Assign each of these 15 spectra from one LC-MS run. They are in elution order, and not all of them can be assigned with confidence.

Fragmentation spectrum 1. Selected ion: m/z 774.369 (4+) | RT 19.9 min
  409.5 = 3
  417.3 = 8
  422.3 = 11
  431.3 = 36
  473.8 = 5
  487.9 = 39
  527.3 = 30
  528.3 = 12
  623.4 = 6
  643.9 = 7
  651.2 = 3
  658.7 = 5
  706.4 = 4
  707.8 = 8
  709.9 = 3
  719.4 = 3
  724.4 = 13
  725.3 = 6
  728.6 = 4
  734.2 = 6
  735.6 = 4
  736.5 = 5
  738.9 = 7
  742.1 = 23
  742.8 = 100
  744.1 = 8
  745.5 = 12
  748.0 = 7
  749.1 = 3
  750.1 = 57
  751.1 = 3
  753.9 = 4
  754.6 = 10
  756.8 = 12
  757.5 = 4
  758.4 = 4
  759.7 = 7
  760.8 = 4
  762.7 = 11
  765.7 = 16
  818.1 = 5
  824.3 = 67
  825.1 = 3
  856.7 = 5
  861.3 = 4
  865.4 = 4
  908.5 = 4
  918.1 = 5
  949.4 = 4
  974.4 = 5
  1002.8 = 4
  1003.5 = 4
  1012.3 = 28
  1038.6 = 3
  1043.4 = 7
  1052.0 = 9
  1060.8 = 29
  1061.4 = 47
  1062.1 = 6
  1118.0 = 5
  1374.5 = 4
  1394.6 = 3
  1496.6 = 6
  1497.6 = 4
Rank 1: (tmt)-APPQTHLPSGASSGTGSASATHGGGS(ph)PPGTR (very likely, 90%)
Fragment ions:
422.3  b6-H2O++
431.3  b6++
487.9  b7++
527.3  y5
528.3  y5 isotope
623.4  b4
643.9  b11++
706.4  b5-H2O
707.8  y24+++
724.4  b5
725.3  b5 isotope
738.9  y16++
745.5  y25+++
750.1  precursor-H3PO4++++
818.1  y18++
824.3  b26-H3PO4+++
865.4  y9
1012.3  y23++ or y24-H3PO4++
1052.0  y24-H2O++
1061.4  y24++

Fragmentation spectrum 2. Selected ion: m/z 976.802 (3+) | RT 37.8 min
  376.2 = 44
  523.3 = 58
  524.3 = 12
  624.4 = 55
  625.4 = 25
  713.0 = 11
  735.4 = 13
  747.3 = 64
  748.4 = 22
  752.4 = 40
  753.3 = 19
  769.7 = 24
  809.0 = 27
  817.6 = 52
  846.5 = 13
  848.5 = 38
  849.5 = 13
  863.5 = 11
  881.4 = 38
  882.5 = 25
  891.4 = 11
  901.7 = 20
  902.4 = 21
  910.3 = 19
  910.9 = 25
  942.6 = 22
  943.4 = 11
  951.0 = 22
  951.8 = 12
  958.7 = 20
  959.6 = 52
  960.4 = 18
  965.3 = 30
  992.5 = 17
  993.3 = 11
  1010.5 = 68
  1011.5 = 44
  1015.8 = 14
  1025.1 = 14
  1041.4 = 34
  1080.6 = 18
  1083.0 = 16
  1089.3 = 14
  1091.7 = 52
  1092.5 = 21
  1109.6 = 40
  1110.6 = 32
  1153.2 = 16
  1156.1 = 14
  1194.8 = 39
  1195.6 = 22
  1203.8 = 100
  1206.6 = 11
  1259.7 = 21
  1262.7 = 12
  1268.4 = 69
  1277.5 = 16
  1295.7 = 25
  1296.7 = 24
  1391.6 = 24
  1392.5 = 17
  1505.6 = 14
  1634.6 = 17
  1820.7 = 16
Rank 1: (tmt)-NSSTQTQN(deam)GNENQGEVEEQTFK(tmt) (toss-up, 55%); else (tmt)-NSSTQTQNGN(deam)ENQGEVEEQTFK(tmt) (long shot, 25%); else (tmt)-N(deam)SSTQTQNGNENQGEVEEQTFK(tmt) (long shot, 10%)
Too few site-determining ions to place the modification firmly.
Fragment ions (best match):
376.2  y1
523.3  y2
524.3  y2 isotope
624.4  y3
625.4  y3 isotope
735.4  y4-NH3
747.3  b5
748.4  b5 isotope
752.4  y4
769.7  y11++
817.6  b13++
848.5  b6
849.5  b6 isotope
863.5  y5-H2O
881.4  y5
882.5  y5 isotope
891.4  y13++
951.0  b16-H2O++
992.5  y6-H2O
993.3  y6-H2O isotope
1010.5  y6
1011.5  y6 isotope
1041.4  y16++
1083.0  y17-NH3++ or y17-H2O++
1089.3  b18++
1091.7  y17++
1109.6  y7
1110.6  y7 isotope
1153.2  b19++
1194.8  b20-H2O++
1203.8  b20++
1262.7  b10
1295.7  y9
1296.7  y9 isotope
1391.6  b11
1392.5  b11 isotope
1505.6  b12

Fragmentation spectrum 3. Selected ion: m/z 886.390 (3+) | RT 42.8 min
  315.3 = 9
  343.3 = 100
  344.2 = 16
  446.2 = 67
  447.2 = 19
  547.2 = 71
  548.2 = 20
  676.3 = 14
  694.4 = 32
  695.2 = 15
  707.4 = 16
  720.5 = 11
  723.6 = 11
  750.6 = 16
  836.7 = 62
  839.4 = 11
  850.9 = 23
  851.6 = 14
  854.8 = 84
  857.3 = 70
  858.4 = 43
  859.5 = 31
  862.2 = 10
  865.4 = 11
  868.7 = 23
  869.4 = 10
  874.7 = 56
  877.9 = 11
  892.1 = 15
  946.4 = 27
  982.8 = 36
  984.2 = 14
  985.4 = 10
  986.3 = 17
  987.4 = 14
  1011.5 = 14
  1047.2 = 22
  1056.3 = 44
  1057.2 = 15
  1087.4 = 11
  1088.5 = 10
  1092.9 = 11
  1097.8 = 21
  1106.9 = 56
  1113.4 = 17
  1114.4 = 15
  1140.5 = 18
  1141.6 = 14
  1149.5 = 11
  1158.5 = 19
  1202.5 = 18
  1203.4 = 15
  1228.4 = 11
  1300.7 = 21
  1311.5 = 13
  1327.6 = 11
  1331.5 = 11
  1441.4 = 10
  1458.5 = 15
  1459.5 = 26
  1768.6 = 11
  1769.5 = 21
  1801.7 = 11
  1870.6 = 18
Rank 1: (tmt)-LPPGEQC(cam)EGEEDTEYM(ox)TPSSR (near certain, 99%)
Fragment ions:
315.3  a1
343.3  b1
446.2  y4
447.2  y4 isotope
547.2  y5
548.2  y5 isotope
676.3  y6-H2O
694.4  y6
695.2  y6 isotope
836.7  b13++
839.4  y7-H2O
851.6  b6
857.3  y7
858.4  y7 isotope
892.1  b14-H2O++
982.8  b15++
986.3  y8
1011.5  b7
1056.3  b16++
1087.4  y9
1088.5  y9 isotope
1106.9  b17++
1140.5  b8
1141.6  b8 isotope
1202.5  y10
1203.4  y10 isotope
1331.5  y11

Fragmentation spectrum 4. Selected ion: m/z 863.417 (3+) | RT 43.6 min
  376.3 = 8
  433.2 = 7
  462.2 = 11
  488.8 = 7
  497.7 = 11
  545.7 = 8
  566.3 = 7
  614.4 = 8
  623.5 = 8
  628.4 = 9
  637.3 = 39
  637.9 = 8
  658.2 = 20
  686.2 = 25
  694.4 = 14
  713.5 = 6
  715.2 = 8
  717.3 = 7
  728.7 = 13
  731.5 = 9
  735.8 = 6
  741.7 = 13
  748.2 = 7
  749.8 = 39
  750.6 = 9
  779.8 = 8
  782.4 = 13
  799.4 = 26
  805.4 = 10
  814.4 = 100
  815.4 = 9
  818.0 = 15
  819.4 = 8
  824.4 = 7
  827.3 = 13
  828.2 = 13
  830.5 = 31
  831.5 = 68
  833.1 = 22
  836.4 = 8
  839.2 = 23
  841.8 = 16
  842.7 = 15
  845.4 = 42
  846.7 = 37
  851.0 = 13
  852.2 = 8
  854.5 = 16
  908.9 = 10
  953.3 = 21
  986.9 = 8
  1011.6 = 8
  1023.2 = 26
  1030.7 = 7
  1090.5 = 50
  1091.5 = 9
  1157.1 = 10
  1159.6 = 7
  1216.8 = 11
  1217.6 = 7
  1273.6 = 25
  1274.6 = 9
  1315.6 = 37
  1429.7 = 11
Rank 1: (tmt)-ASLN(deam)HSTAFNPQPQSQMQDTR (likely, 65%); else (tmt)-ASLNHSTAFN(deam)PQPQSQMQDTR (long shot, 5%); else another sequence or form (long shot, 30%)
Too few site-determining ions to place the modification firmly.
Fragment ions (best match):
433.2  y7++
545.7  y9++
628.4  b10-H2O++
637.3  b10++
658.2  y11++
686.2  b11++
715.2  y12++
749.8  b12++
779.8  y13-H2O++
824.4  y14++
986.9  y17++
1090.5  y9
1091.5  y9 isotope
1157.1  b19++
1159.6  b9
1273.6  b10
1274.6  b10 isotope
1315.6  y11
1429.7  y12

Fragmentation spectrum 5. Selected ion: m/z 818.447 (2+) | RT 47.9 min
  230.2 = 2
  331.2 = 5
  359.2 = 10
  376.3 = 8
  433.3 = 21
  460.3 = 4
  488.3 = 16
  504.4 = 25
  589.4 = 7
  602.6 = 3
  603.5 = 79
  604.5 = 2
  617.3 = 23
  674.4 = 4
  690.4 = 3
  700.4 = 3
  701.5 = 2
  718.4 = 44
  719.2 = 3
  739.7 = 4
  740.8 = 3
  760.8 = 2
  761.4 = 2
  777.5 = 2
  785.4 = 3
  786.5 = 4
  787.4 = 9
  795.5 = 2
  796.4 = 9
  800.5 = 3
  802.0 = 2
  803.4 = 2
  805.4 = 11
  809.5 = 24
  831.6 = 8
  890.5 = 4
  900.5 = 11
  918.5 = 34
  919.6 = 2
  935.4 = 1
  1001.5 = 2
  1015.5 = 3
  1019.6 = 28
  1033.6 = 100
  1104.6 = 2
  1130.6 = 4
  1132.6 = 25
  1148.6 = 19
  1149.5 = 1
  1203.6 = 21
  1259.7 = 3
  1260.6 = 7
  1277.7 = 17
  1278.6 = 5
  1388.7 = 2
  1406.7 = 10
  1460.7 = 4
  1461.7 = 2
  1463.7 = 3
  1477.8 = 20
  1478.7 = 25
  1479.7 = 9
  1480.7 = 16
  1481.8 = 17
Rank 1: (tmt)-EEETSIDVAGK(tmt) (near certain, 99%)
Fragment ions:
331.2  a1
359.2  b1
376.3  y1
433.3  y2
460.3  a2
488.3  b2
504.4  y3
589.4  a3
603.5  y4
604.5  y4 isotope
617.3  b3
690.4  a4
718.4  y5 or b4
777.5  a5
787.4  b5-H2O
805.4  b5
809.5  precursor-H2O++
831.6  y6
890.5  a6
900.5  b6-H2O or y7-H2O
918.5  y7
919.6  y7 isotope
1015.5  b7-H2O
1019.6  y8
1033.6  b7
1130.6  y9-H2O
1132.6  b8
1148.6  y9
1149.5  y9 isotope
1203.6  b9
1259.7  y10-H2O
1260.6  b10
1277.7  y10
1278.6  y10 isotope

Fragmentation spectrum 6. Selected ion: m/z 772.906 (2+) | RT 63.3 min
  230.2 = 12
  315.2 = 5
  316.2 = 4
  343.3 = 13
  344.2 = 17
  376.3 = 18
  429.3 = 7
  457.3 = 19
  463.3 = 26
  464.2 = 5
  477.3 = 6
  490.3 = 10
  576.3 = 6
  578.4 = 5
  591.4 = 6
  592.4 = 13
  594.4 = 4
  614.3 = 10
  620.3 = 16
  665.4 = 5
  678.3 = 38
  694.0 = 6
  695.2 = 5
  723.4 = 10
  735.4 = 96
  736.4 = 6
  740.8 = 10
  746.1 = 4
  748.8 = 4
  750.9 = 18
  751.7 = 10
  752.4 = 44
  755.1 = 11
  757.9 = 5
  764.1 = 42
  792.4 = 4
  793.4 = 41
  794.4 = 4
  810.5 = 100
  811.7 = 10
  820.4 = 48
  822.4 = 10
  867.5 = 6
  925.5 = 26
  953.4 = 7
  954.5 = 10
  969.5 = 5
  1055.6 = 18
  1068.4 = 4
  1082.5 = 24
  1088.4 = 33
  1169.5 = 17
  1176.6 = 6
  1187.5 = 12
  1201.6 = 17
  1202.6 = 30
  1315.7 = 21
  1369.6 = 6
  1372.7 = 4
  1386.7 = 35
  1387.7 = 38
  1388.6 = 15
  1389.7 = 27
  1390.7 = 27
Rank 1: (tmt)-NLYDSMESK(tmt) (near certain, 99%)
Fragment ions:
344.2  b1
376.3  y1
429.3  a2
457.3  b2
463.3  y2
464.2  y2 isotope
592.4  y3 or a3
620.3  b3
723.4  y4
735.4  b4
736.4  b4 isotope
764.1  precursor-H2O++
792.4  y5-H2O
810.5  y5
822.4  b5
925.5  y6
953.4  b6
1082.5  b7
1088.4  y7
1169.5  b8
1201.6  y8

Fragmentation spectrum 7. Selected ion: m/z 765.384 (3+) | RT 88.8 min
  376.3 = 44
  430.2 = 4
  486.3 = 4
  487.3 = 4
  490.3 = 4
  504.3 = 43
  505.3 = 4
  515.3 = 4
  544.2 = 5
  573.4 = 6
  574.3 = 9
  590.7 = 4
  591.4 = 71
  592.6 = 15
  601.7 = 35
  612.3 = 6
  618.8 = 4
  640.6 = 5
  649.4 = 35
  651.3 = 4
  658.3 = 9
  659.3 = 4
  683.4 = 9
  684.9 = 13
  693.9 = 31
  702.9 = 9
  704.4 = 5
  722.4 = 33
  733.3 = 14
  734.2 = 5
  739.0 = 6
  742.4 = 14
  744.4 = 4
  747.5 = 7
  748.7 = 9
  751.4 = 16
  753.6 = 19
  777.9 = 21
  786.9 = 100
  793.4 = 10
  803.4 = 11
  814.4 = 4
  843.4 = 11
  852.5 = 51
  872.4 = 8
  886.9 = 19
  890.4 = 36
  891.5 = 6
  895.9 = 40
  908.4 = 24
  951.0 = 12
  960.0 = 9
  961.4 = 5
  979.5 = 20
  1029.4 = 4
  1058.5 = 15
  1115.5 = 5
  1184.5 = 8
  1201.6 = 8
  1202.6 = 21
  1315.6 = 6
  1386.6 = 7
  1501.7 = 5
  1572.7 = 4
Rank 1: (tmt)-EANN(deam)GSSPAGSLADAMSQK(tmt) (very likely, 95%)
Fragment ions:
376.3  y1
430.2  b2
486.3  y2-H2O
487.3  y2-NH3
490.3  y7++
504.3  y2
505.3  y2 isotope
544.2  b3
573.4  y3-H2O
574.3  y3-NH3
591.4  y3
601.7  b11++
618.8  y10++
649.4  b12-H2O++
658.3  b12++
684.9  b13-H2O++
693.9  b13++
702.9  y12++
704.4  y4-H2O
722.4  y4
742.4  b14-H2O++
751.4  b14++
777.9  b15-H2O++
786.9  b15++
793.4  y5
803.4  b6
843.4  b16-H2O++
852.5  b16++
872.4  b7-H2O
886.9  b17-H2O++
890.4  b7
895.9  b17++
908.4  y6
951.0  b18-H2O++
961.4  y7-H2O
979.5  y7
1058.5  b9
1115.5  b10
1184.5  b11-H2O
1202.6  b11
1315.6  b12
1386.6  b13
1501.7  b14
1572.7  b15

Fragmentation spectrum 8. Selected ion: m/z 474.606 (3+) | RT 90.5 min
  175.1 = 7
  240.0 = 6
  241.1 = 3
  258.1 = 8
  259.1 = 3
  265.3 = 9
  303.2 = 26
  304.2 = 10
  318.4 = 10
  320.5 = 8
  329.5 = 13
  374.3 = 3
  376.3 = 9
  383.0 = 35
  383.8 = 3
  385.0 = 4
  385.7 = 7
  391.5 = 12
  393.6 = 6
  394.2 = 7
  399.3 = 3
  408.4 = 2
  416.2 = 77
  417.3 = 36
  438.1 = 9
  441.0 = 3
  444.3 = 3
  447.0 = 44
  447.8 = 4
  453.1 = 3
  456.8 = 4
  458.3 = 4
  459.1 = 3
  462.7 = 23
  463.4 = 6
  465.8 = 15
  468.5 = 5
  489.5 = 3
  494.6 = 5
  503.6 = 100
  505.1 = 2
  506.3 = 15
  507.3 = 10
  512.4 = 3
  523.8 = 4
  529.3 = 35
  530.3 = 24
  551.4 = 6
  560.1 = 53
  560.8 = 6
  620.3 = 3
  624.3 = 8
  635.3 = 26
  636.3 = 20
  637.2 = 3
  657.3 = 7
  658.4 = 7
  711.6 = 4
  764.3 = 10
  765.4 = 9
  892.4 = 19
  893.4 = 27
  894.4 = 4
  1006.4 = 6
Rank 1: (tmt)-YIEEQLLQR with an M+1 precursor (near certain, 99%)
Fragment ions:
175.1  y1
265.3  y4++
303.2  y2
329.5  y5++
383.0  b4++
416.2  y3
447.0  b5++
458.3  y7++
503.6  b6++
506.3  b2
529.3  y4
560.1  b7++
635.3  b3
657.3  y5
764.3  b4
892.4  b5

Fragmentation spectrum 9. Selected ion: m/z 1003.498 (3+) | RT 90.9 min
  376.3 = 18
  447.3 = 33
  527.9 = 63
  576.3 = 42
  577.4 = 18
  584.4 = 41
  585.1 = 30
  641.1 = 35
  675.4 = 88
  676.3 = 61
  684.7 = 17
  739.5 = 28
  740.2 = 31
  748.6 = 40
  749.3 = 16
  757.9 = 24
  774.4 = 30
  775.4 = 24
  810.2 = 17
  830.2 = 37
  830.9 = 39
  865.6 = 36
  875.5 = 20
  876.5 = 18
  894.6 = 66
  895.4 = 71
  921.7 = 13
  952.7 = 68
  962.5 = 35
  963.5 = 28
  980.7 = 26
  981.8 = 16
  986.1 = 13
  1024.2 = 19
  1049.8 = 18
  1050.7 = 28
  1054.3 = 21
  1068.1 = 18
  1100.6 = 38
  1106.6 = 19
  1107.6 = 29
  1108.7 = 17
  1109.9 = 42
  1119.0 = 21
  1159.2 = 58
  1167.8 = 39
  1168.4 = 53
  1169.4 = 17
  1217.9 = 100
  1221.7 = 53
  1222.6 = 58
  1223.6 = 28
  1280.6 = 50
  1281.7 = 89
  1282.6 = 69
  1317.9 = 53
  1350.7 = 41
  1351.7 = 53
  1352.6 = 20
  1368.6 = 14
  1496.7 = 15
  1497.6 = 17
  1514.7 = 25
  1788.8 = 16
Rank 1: (tmt)-HEQADEDLLSQYEN(deam)GSSTVVEAK(tmt) (very likely, 95%)
Fragment ions:
376.3  y1
447.3  y2
527.9  b7++
576.3  y3
577.4  y3 isotope
584.4  b8++
641.1  b9++
675.4  y4
739.5  b11-H2O++
748.6  b11++
757.9  y12++
774.4  y5
810.2  b5
830.2  b12++
875.5  y6
894.6  b13++
921.7  y15++
962.5  y7
963.5  y7 isotope
980.7  b15++
1024.2  b16++
1049.8  y8
1054.3  b7
1106.6  y9
1167.8  b19++
1221.7  y10
1280.6  b9
1281.7  b21++
1350.7  y11
1496.7  y12-NH3
1497.6  y12-NH3 isotope

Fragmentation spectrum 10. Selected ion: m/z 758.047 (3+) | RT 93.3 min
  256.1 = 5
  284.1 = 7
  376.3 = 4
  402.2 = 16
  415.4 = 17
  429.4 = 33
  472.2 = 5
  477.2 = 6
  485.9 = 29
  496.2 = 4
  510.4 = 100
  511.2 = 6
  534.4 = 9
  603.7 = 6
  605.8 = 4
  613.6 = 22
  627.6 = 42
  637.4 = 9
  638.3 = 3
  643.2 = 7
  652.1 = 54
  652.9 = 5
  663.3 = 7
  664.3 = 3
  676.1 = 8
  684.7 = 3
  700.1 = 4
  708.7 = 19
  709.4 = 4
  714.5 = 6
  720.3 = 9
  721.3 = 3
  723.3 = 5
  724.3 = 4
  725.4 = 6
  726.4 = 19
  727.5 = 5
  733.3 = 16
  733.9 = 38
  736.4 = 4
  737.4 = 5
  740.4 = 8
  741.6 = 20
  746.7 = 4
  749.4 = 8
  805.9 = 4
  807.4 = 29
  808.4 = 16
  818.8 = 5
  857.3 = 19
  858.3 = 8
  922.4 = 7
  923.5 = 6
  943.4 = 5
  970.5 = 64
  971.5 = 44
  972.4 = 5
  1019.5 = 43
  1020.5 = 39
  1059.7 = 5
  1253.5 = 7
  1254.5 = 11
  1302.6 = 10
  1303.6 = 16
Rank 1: (tmt)-SGC(cam)EGHLPWPN(deam)GIC(cam)TK(tmt) (near certain, 98%)
Fragment ions:
376.3  y1
429.4  b6++
477.2  y2
485.9  b7++
510.4  y7++
534.4  b8++
627.6  b9++
637.4  y3
638.3  y3 isotope
652.1  y9++
663.3  b4
664.3  b4 isotope
708.7  y10++
720.3  b5
721.3  b5 isotope
733.3  b11++
807.4  y5
808.4  y5 isotope
857.3  b6
858.3  b6 isotope
922.4  y6
970.5  b7
971.5  b7 isotope
1019.5  y7
1253.5  b9
1302.6  y9

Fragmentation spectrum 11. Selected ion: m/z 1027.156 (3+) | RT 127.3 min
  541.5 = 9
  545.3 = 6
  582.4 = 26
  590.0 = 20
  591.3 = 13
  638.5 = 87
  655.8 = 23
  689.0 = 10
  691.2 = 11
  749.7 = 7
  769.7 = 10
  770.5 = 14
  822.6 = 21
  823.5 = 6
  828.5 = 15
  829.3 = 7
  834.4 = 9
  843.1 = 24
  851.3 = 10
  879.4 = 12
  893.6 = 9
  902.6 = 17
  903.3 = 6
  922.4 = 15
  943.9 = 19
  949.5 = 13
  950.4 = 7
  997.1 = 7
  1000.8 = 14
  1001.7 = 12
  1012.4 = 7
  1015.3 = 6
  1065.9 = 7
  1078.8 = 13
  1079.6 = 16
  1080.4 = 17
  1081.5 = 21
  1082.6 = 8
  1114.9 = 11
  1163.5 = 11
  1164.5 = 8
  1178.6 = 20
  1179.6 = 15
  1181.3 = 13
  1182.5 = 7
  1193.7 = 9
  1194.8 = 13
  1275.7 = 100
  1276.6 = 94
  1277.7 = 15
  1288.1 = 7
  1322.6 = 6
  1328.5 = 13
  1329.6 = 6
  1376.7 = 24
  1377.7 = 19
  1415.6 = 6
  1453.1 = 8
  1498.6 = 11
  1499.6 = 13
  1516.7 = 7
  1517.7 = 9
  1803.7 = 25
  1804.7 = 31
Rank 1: (tmt)-DTVC(cam)EDMTFSTWTPPPGVHSQTLSR with an M+1 precursor (near certain, 99%)
Fragment ions:
541.5  y10++
545.3  b3
590.0  y11++
591.3  b8++
638.5  y12++
689.0  y13++
691.2  y6
828.5  y7
834.4  b5
902.6  b13++
949.5  b6 or y17++
1065.9  y19++
1080.4  b7
1081.5  y10
1082.6  y10 isotope
1163.5  b8-H2O
1164.5  b8-H2O isotope
1178.6  y11
1179.6  y11 isotope
1181.3  b8
1182.5  b8 isotope
1194.8  b19++
1275.7  y12
1276.6  y12 isotope
1328.5  b9
1329.6  b9 isotope
1376.7  y13
1377.7  y13 isotope
1415.6  b10
1453.1  b24++
1498.6  b11-H2O
1516.7  b11
1803.7  b13
1804.7  b13 isotope

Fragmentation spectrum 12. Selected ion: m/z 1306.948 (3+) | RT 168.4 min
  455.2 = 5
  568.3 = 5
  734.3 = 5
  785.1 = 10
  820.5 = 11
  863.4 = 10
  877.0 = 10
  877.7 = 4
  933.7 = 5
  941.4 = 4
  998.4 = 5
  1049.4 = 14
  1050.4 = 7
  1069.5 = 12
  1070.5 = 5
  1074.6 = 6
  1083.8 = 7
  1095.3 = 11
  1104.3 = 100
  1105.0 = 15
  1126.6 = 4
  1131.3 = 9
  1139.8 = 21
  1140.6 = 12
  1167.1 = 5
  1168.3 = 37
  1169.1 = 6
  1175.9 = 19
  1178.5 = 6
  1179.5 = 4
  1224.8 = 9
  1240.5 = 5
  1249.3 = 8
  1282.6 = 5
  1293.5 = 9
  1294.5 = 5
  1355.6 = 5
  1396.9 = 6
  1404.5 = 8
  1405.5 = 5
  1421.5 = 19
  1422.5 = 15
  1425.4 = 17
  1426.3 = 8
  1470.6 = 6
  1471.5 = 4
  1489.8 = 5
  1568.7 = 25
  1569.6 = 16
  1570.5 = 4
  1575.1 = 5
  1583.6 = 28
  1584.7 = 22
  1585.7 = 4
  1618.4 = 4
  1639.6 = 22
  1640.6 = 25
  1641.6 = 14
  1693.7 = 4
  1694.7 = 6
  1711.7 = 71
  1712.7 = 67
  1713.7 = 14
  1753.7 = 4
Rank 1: (tmt)-PQLDSGGGGAGGGDDLGAPDELLAFQDEGEEQDDK(tmt) with an M+1 precursor (near certain, 98%)
Fragment ions:
455.2  b2
568.3  b3
734.3  y4
785.1  y11++
820.5  y12++
863.4  y5
877.0  y13++
941.4  b8
998.4  b9
1049.4  y7
1050.4  y7 isotope
1069.5  b10
1070.5  b10 isotope
1074.6  b22-H2O++
1104.3  y17++
1126.6  b11
1139.8  y18++ or b23++
1168.3  y19++
1175.9  b24++
1178.5  y8
1179.5  y8 isotope
1224.8  y20++
1240.5  b13
1249.3  b25++
1282.6  y21++
1293.5  y9
1294.5  y9 isotope
1355.6  b14
1404.5  y10-NH3
1405.5  y10-NH3 isotope
1421.5  y10
1422.5  y10 isotope
1425.4  y25++
1470.6  b15
1471.5  b15 isotope
1568.7  y11
1569.6  y11 isotope
1583.6  b16
1584.7  b16 isotope
1618.4  y31++
1639.6  y12
1640.6  b17
1641.6  b17 isotope
1693.7  b18-H2O
1694.7  b18-NH3
1711.7  b18
1712.7  b18 isotope

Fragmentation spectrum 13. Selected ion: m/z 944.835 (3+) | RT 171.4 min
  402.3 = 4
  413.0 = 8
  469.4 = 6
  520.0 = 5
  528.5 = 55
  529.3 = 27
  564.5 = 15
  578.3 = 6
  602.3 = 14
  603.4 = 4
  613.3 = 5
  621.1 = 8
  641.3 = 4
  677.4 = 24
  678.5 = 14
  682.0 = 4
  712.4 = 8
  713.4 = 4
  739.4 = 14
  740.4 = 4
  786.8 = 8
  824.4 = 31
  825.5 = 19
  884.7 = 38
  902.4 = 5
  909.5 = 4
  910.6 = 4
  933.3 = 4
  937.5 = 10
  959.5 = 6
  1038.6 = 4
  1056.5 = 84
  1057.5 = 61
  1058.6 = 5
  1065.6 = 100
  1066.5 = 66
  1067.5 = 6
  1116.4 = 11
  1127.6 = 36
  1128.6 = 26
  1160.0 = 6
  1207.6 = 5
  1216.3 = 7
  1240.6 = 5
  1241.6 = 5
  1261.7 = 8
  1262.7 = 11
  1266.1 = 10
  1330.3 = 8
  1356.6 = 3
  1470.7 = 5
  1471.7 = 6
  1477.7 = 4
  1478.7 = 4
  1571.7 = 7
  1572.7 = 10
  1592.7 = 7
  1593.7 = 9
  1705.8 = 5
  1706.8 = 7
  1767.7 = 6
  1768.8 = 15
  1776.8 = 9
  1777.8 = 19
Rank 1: (tmt)-YANVFLQPVTDDIAPGYHSIVQR (near certain, 99%)
Fragment ions:
402.3  y3
564.5  y10++
578.3  b3
602.3  y5
603.4  y5 isotope
621.1  y11++
677.4  b4
739.4  y6
740.4  y6 isotope
824.4  b5
825.5  b5 isotope
884.7  y16++
902.4  y7
909.5  a6
937.5  b6
959.5  y8
1056.5  y9
1057.5  y9 isotope
1065.6  b7
1066.5  b7 isotope
1116.4  b18++
1127.6  y10
1128.6  y10 isotope
1216.3  b20++
1240.6  y11
1261.7  b9
1266.1  b21++
1470.7  y13
1477.7  b11
1478.7  b11 isotope
1571.7  y14
1592.7  b12
1705.8  b13
1767.7  y16
1776.8  b14

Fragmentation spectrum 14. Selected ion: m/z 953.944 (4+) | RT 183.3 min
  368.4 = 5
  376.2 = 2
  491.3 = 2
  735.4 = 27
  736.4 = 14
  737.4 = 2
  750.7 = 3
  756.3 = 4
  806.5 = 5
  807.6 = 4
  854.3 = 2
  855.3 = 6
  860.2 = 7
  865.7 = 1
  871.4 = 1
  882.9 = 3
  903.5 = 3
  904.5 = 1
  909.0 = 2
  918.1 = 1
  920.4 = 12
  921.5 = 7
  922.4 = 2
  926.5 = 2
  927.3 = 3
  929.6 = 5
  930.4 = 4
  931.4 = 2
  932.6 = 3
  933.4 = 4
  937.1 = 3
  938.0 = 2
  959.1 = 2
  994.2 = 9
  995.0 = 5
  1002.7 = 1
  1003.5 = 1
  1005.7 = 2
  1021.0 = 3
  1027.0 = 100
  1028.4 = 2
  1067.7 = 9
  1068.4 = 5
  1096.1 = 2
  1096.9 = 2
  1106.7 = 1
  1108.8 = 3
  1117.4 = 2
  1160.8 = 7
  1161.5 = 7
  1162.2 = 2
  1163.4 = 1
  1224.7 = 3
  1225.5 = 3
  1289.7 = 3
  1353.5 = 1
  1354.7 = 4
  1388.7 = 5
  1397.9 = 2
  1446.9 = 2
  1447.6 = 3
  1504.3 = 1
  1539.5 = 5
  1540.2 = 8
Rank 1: (tmt)-M(ox)TSAFIDHFGFNDEEFGEQEESVNAPFDK(tmt) with an M+1 precursor (very likely, 95%)
Fragment ions:
368.4  y4++
376.2  y1
735.4  y4
736.4  y4 isotope
806.5  y5
903.5  y6-NH3
904.5  y6-NH3 isotope
920.4  y6
921.5  y6 isotope
929.6  b14++
994.2  b15++
1067.7  b16++
1160.8  b18++
1224.7  b19++

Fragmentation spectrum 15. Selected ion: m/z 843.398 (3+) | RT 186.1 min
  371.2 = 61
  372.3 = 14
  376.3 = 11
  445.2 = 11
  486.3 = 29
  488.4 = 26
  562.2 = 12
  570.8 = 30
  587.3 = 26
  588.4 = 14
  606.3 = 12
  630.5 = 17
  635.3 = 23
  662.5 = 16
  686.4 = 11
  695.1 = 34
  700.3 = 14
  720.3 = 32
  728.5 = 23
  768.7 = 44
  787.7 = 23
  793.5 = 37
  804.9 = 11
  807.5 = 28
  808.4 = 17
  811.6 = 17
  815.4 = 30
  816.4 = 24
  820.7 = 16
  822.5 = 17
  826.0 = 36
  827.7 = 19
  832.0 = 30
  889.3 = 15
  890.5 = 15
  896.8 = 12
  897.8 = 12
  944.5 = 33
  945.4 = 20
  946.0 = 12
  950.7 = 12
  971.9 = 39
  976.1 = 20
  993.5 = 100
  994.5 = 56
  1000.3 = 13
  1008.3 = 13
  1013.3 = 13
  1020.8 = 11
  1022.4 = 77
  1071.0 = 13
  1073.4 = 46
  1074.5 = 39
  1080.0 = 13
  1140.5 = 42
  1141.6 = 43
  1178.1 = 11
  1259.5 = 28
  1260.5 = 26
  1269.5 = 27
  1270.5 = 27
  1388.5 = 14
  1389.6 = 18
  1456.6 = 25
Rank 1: (tmt)-ASAFNSWFEN(deam)AEEDLTDPVR (very likely, 90%)
Fragment ions:
371.2  y3
372.3  y3 isotope
486.3  y4
570.8  b8++
587.3  y5
606.3  b4
630.5  y11++
695.1  y12++
700.3  y6
720.3  b5
728.5  b11++
768.7  y13++
807.5  b6
808.4  b6 isotope
815.4  y7
944.5  y8
945.4  y8 isotope
971.9  b15++
993.5  b7
994.5  b7 isotope
1022.4  b16++
1071.0  y18++
1073.4  y9
1074.5  y9 isotope
1140.5  b8
1259.5  y11
1260.5  y11 isotope
1269.5  b9
1270.5  b9 isotope
1388.5  y12

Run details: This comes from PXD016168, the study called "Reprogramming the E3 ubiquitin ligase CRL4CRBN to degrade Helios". The biological material was derived from Homo sapiens. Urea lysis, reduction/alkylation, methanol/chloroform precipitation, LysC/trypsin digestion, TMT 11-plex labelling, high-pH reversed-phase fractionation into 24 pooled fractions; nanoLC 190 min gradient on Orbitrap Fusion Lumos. Recorded for this sample: run type: fraction series; strain: Jurkat; material: cells; health: T-cell acute lymphoblastic leukemia cell line; time: 4 hours; tmt channels: vehicle (DMSO) x3, ALV1 1 µM, ALV2 1 µM; fraction: 2. Digestion enzyme: trypsin. These are CID spectra acquired on Orbitrap Fusion Lumos. Expect fragment mass errors of up to 0.5 m/z.